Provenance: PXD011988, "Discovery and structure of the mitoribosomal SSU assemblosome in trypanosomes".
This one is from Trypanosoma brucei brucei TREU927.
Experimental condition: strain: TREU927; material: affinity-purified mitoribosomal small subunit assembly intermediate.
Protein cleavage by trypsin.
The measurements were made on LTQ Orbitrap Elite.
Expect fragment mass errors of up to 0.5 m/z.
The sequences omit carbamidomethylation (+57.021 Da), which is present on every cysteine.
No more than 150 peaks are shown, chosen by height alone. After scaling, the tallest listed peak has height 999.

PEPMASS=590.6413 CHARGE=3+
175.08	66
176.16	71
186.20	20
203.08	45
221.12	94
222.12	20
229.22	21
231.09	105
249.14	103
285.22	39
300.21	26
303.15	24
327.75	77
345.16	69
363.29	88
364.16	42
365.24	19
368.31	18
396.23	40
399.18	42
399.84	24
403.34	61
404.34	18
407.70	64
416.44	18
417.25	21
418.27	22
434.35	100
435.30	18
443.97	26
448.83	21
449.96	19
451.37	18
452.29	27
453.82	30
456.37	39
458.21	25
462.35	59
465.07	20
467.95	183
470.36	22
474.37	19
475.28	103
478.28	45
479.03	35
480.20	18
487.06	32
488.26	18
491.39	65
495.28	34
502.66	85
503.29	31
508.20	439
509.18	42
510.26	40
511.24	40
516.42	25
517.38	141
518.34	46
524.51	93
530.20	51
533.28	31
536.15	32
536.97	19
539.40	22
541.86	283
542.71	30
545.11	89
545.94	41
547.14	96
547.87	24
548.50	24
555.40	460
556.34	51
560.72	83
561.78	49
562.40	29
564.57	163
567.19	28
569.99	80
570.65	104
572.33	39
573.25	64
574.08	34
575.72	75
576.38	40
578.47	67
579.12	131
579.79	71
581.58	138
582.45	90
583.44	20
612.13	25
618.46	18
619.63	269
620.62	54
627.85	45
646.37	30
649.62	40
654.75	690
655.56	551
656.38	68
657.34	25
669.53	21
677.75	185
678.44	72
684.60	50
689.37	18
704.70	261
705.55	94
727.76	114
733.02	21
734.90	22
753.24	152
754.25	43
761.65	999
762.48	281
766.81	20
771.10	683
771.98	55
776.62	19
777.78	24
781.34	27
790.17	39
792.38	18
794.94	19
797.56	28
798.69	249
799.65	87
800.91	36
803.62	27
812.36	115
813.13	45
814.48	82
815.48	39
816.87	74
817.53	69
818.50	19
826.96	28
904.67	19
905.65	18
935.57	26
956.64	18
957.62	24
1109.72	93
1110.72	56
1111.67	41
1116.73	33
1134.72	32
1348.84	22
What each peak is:
m/z 403.34: y3
m/z 517.38: y4
m/z 814.48: y6
m/z 1109.72: y9
m/z 555.40: y9++
m/z 619.63: y10++
m/z 704.70: y12++
m/z 761.65: y13++
m/z 508.20: y13+++
m/z 812.36: y14++
m/z 541.86: y14+++
m/z 249.14: b2
m/z 363.29: b3
m/z 462.35: b4
m/z 533.28: b5
m/z 956.64: b9
m/z 1116.73: b10
m/z 798.69: b14++
m/z 231.09: b2-H2O
m/z 221.12: a2
m/z 434.35: a4
m/z 654.75: y11++ or y5
m/z 404.34: y3 isotope
m/z 518.34: y4 isotope
m/z 815.48: y6 isotope
m/z 1110.72: y9 isotope
Ranking:
  FTNVAKPVVCHNLDR	0.99
Theoretical neutral mass: 1768.9043 Da
Mass error: -1.2 ppm
Bond coverage: 11 of 14
Measured neutral mass: 1768.902 Da
Order taken from the database: P7-V9, L13-D14